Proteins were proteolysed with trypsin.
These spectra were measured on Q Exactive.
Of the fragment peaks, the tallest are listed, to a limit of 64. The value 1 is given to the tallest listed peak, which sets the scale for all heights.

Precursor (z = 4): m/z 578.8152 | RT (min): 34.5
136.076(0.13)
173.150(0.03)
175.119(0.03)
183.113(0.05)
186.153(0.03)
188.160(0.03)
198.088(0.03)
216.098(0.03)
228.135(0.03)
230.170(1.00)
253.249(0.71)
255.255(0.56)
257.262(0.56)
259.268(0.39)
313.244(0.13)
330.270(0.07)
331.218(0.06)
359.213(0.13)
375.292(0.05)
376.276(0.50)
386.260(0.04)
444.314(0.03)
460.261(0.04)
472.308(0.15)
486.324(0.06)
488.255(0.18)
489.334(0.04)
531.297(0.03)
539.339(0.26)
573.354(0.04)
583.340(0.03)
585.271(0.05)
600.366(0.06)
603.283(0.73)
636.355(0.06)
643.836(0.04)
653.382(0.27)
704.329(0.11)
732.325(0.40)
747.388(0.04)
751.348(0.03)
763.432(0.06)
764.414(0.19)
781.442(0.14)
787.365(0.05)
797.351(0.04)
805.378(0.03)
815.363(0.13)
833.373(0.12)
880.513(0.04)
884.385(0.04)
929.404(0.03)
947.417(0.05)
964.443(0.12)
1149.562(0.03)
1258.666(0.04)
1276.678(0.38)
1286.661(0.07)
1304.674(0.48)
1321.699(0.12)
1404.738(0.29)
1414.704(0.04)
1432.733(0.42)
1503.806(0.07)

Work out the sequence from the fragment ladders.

The neutral mass calculated from the precursor m/z 578.8152 and charge 4+ is 2311.232 Da.

For the y series, read from the C-terminus and start from water plus a proton (19.018):
y1 376.276: +357.258 = K(+229.16)
y2 539.339: +163.063 = Y
y3 653.382: +114.043 = N
y4 781.442: +128.060 = Q
y5 880.513: +99.071 = V
From: last y ion; to: whole peptide (MH+); difference: 1431.73 = an open gap

Series: b; read from: N-terminus; start: a proton (1.007):
b1 359.213: +358.206 = E with the terminal +229.16
b2 488.255: +129.042 = E
b3 603.283: +115.028 = D
b4 732.325: +129.042 = E
b5 833.373: +101.048 = T
b6 947.417: +114.044 = N
b7 1304.674: +357.257 = K(+229.16)
b8 1432.733: +128.059 = Q

The peptide assignment is [TMT6plex]-EEDETNK[TMT6plex]QVQNYK[TMT6plex], for which the calculated mass is 2311.226 Da.

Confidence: confident, 99%
Annotation: 136.08 imm. Y | 198.09 internal TN-H2O | 216.10 internal TN | 228.14 internal QV | 230.17 tag ion | 331.22 a1 | 359.21 b1 | 376.28 y1 | 444.31 internal NK[TMT6plex]-CO | 460.26 a2 | 472.31 internal NK[TMT6plex] | 486.32 internal K[TMT6plex]Q | 488.26 b2 | 539.34 y2 | 573.35 internal TNK[TMT6plex] | 585.27 b3-H2O | 600.37 internal NK[TMT6plex]Q | 603.28 b3 | 636.36 y3-NH3 | 643.84 b7-H2O 2+ | 653.38 y3 | 704.33 a4 | 732.33 b4 | 763.43 y4-H2O | 764.41 y4-NH3 | 781.44 y4 | 805.38 a5 | 815.36 b5-H2O | 833.37 b5 | 880.51 y5 | 929.40 b6-H2O | 947.42 b6 | 1276.68 a7 | 1286.66 b7-H2O | 1304.67 b7 | 1404.74 a8 | 1432.73 b8